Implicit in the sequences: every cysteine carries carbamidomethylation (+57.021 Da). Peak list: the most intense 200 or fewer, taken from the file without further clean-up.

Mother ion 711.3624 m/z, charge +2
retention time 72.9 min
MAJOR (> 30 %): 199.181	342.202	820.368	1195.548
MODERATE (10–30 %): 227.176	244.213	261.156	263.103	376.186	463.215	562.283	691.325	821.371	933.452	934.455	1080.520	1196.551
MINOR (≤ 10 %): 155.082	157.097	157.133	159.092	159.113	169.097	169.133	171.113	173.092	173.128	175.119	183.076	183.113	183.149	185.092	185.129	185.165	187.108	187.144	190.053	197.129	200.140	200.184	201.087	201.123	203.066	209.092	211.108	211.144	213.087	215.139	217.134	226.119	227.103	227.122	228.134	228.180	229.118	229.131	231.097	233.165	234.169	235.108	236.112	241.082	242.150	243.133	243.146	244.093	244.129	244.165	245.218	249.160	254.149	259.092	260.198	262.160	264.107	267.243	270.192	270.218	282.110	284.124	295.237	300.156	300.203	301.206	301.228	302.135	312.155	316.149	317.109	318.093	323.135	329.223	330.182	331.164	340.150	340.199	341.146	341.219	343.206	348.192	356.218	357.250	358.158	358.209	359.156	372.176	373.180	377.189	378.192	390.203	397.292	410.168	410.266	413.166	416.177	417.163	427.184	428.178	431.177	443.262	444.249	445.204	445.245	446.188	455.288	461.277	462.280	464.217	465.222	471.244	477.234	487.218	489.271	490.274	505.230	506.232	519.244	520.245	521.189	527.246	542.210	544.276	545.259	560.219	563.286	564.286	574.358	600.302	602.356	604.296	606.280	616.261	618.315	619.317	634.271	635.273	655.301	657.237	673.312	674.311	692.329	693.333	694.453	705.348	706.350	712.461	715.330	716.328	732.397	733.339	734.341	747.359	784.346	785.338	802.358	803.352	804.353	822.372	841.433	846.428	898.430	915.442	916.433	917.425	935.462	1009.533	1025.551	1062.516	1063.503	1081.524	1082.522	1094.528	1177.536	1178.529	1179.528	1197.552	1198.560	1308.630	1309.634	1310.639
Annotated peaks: 159.11 -> internal-VS-CO; 169.10 -> internal-VS-H2O; 187.11 -> internal-VS; 199.18 -> a2; 200.18 -> a2 13C; 201.12 -> internal-ID-CO; 203.07 -> internal-SD; 215.14 -> internal-IE-CO; 227.18 -> b2; 228.18 -> b2 13C; 229.12 -> internal-ID; 231.10 -> internal-EE-CO; 235.11 -> internal-DF-CO; 236.11 -> internal-DF-CO 13C; 241.08 -> internal-EE-H2O; 243.13 -> internal-IE; 243.15 -> y2-H2O; 244.13 -> y2-NH3; 259.09 -> internal-EE; 261.16 -> y2; 262.16 -> y2 13C; 263.10 -> internal-DF; 264.11 -> internal-DF 13C; 284.12 -> internal-VSD-H2O; 302.14 -> internal-VSD; 316.15 -> internal-EVS; 317.11 -> internal-SDN; 342.20 -> b3; 343.21 -> b3 13C; 359.16 -> y3-NH3; 372.18 -> internal-IEE; 373.18 -> internal-IEE 13C; 376.19 -> y3; 377.19 -> y3 13C; 378.19 -> y3 13C2; 390.20 -> internal-FIE; 416.18 -> internal-VSDN; 431.18 -> internal-EVSD; 445.20 -> y4-H2O; 446.19 -> y4-NH3; 461.28 -> a4; 462.28 -> a4 13C; 463.22 -> y4; 464.22 -> y4 13C; 465.22 -> y4 13C2; 471.24 -> internal-IEEV; 489.27 -> b4; 490.27 -> b4 13C; 505.23 -> internal-DFIE; 506.23 -> internal-DFIE 13C; 519.24 -> internal-FIEE; 520.25 -> internal-FIEE 13C; 544.28 -> y5-H2O; 545.26 -> y5-NH3; 562.28 -> y5; 563.29 -> y5 13C; 564.29 -> y5 13C2; 574.36 -> a5; 602.36 -> b5; 673.31 -> y6-H2O; 674.31 -> y6-H2O 13C; 691.33 -> y6; 692.33 -> y6 13C; 693.33 -> y6 13C2; 802.36 -> y7-H2O; 820.37 -> y7; 821.37 -> y7 13C; 822.37 -> y7 13C2; 915.44 -> y8-H2O; 916.43 -> y8-NH3; 933.45 -> y8; 934.46 -> y8 13C; 935.46 -> y8 13C2; 1062.52 -> y9-H2O; 1063.50 -> y9-NH3; 1080.52 -> y9; 1081.52 -> y9 13C; 1082.52 -> y9 13C2; 1177.54 -> y10-H2O; 1178.53 -> y10-NH3; 1179.53 -> y10-NH3 13C; 1195.55 -> y10; 1196.55 -> y10 13C; 1197.55 -> y10 13C2; 1198.56 -> y10 13C3; 1308.63 -> y11; 1309.63 -> y11 13C; 1310.64 -> y11 13C2
Peptide call: LIDFIEEVSDNK
Conf.: firm
Modifications: none | Calculated monoisotopic mass: 1420.7086 Da | Mass error: +1.2 ppm | Explained intensity: 80% | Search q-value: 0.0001 | Residues the ladder does not order: N11-K12

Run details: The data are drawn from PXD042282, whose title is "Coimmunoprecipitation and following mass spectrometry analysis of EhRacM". The analysed material came from Entamoeba histolytica HM-1:IMSS. Sample details: strain: HM-1:IMSS; material: trophozoites; genotype: empty vector (pEhEx-HA mock); treatment: DSP crosslinking; medium: BIS medium; extract: anti-HA co-immunoprecipitation eluate. Protease for the digest: trypsin. MS used: Orbitrap Fusion Lumos.